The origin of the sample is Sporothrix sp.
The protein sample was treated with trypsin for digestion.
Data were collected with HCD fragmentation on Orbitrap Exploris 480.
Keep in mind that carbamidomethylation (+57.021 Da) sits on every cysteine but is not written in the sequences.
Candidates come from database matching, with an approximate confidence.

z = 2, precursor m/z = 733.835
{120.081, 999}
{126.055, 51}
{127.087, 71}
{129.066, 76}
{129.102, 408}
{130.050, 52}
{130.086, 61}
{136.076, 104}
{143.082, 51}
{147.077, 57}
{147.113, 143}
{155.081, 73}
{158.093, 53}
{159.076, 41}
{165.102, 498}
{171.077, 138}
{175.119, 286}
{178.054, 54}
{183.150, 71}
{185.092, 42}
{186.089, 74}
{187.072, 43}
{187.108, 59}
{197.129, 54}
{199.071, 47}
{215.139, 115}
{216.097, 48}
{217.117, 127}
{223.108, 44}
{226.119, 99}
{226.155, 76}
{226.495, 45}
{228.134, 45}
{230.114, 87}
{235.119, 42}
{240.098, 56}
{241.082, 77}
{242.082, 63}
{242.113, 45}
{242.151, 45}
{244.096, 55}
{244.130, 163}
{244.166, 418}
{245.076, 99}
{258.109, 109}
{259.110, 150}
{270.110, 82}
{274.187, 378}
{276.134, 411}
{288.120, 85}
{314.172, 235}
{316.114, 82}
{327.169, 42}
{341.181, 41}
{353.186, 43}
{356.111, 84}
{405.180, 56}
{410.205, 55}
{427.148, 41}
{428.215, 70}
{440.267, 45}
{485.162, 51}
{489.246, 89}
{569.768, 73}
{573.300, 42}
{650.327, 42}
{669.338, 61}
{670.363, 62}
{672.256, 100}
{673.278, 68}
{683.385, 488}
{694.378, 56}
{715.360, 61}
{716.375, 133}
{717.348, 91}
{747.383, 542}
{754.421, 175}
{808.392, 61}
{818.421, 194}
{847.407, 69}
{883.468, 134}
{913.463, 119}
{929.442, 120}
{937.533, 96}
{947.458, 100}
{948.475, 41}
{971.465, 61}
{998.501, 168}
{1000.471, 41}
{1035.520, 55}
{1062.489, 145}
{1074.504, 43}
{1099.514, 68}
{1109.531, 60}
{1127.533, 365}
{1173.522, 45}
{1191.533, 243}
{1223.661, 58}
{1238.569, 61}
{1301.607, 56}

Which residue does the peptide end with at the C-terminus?
Arginine, written R.

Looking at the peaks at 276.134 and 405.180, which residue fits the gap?
The two peaks differ by 129.046; this matches glutamate (E), residue mass 129.043.

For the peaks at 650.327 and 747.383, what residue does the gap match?
A gap of 97.056 fits proline (P), residue mass 97.053.

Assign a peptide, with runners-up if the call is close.
FQEDEAPSGM(+15.99)LAR
Certainty: firm

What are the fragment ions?
120.081 -> immonium F, 747.383 -> y7, 683.385 -> y7-CH4SO, 276.134 -> b2, 1127.533 -> y11-CH4SO, 175.119 -> y1, 1191.533 -> y11, 818.421 -> y8, 754.421 -> y8-CH4SO, 259.110 -> b2-NH3, 1062.489 -> y10, 883.468 -> y9-CH4SO, 947.458 -> y9, 489.246 -> y4-NH3, 316.114 -> internal DEA, 405.180 -> b3, 158.093 -> y1-NH3, 242.113 -> internal PSG, 1173.522 -> y11-H2O, 650.327 -> y6